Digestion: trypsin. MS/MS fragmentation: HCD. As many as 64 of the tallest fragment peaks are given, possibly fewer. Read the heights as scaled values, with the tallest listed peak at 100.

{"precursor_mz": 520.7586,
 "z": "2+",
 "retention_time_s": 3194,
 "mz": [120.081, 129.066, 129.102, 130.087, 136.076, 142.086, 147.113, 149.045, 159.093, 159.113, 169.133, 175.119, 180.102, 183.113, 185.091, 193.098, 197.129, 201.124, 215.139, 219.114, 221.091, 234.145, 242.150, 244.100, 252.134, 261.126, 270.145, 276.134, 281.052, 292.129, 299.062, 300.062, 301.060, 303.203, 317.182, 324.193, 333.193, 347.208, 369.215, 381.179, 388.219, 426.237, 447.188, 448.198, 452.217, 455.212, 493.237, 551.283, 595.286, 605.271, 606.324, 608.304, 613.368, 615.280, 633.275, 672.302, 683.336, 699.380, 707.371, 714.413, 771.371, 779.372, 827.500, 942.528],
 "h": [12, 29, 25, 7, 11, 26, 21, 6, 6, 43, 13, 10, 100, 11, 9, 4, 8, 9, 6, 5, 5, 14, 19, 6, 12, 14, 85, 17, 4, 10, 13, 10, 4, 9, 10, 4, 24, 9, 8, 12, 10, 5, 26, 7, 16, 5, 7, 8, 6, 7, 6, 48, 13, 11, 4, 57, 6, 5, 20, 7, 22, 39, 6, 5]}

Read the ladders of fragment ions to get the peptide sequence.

Charge 2+ and m/z 520.7586 put the neutral mass of the precursor at 1039.503 Da.

From a start of water plus a proton (19.018), the y ions read from the C-terminal end:
y1 147.113: +128.095 = K
y2 234.145: +87.032 = S
y3 381.179: +147.034 = M(+15.99)
y4 452.217: +71.038 = A
y5 615.280: +163.063 = Y
y6 672.302: +57.022 = G
y7 771.371: +99.069 = V
From the end of the y ladder to the whole peptide (MH+): 269.14 = an unresolved gap

Reading the b ions from the N-terminus, with a proton (1.007) as the start:
b1 142.086: +141.079 = L/I with the terminal +27.99
b2 270.145: +128.059 = Q
b3 369.215: +99.070 = V
b4 426.237: +57.022 = G

Sequence matched: [Formyl]-LQVGYAM[Oxidation]SK (theoretical mass 1039.501 Da). Note that the steps do not separate L from I.

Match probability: 90%
Peak identities: 147.113 [y1+] | 234.145 [y2+] | 381.179 [y3+] | 452.217 [y4+] | 615.280 [y5+] | 672.302 [y6+] | 771.371 [y7+] | 142.086 [b1+] | 270.145 [b2+] | 369.215 [b3+] | 426.237 [b4+] | 129.102 [y1-H2O+] | 130.087 [y1-NH3+] | 317.182 [y3-CH4SO+] | 388.219 [y4-CH4SO+] | 551.283 [y5-CH4SO+] | 608.304 [y6-CH4SO+] | 707.371 [y7-CH4SO+] | 252.134 [b2-H2O+] | 242.150 [a2+] | 292.129 [GYA internal] | 136.076 [Imm-Y]